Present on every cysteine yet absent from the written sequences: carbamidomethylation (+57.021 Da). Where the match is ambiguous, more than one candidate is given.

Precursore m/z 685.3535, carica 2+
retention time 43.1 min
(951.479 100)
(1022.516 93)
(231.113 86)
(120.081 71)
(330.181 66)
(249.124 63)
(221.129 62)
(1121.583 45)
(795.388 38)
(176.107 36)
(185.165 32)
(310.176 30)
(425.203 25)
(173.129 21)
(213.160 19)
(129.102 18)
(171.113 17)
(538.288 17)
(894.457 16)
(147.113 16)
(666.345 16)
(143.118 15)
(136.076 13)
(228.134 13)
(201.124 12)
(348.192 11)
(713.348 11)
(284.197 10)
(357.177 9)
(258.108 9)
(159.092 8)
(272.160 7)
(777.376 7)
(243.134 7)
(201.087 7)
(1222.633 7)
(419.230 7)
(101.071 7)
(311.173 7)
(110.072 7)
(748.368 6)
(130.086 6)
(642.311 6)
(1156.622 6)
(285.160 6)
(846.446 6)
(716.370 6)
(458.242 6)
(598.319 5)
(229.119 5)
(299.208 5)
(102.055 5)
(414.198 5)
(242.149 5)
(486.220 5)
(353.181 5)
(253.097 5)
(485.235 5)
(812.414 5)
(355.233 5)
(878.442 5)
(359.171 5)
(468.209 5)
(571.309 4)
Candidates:
#1 FTVAGVEQIDYK [near certain]
Modified residues: none | Molecular formula: C63H96N14O20 | Theoretical neutral mass: 1368.6925 Da | Mass error: -0.1 ppm | Share of listed intensity explained: 80% | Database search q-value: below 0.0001 | Precursor neutral mass: 1368.692 Da | Residues whose order the peaks leave open: none
Labelled peaks:
immonium Q	101.071
immonium E	102.055
immonium F	120.081
y1-H2O	129.102
y1-NH3	130.086
immonium Y	136.076
VA-CO internal	143.118
y1	147.113
VA internal	171.113
TV-CO internal	173.129
TV internal	201.124
a2	221.129
VAG internal	228.134
VE internal	229.119
b2-H2O	231.113
QI internal	242.149
b2	249.124
EQ internal	258.108
TVA internal	272.160
y2	310.176
b3-H2O	330.181
b3	348.192
VEQ internal	357.177
GVEQ internal	414.198
b4	419.230
y3	425.203
b5-H2O	458.242
EQID internal	486.220
y4	538.288
y5	666.345
y6-H2O	777.376
y6	795.388
y7	894.457
y8	951.479
y9	1022.516
y10	1121.583
y11	1222.633

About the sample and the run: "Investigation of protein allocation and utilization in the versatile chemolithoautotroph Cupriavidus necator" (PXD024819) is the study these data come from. Biological source: Cupriavidus necator H16. The study asks how the chemolithoautotroph Cupriavidus necator H16 allocates its proteome across growth conditions. Cells were grown in chemostats limited by fructose, formate, succinate or ammonium, with the dilution (growth) rate raised stepwise from 0.05 to 0.25 per hour. Steady-state proteomes were quantified label-free and used to constrain a resource balance analysis model. Recorded for this sample: strain: H16 (DSM 428); genome: GCA_000009285.2; material: whole cells; setting: chemostat steady state; medium: minimal medium, ammonium limitation (fructose carbon source); dilution rate: 0.25 per hour. Enzyme: trypsin. Instrument: Q Exactive HF, HCD.